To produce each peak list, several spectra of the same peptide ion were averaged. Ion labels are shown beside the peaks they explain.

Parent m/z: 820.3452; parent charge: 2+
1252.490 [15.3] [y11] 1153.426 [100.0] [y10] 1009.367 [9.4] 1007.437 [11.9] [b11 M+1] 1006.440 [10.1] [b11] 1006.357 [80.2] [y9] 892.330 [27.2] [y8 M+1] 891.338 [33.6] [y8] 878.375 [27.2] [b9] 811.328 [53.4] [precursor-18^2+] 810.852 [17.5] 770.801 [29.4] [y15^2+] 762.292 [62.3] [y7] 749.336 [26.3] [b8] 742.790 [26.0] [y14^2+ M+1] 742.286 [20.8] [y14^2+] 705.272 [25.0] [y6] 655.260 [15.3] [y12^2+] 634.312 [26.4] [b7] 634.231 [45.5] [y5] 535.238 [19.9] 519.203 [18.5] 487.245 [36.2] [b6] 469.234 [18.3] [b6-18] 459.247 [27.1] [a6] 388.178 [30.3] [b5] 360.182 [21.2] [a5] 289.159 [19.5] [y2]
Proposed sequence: VGSSGVFDEGADDDNR
Estimated confidence: confident
PTMs: none; Elemental formula: C65H98N20O30; Bond coverage: 11 of 15

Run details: The sample under study is from Zea mays. The method of fragmentation was CID.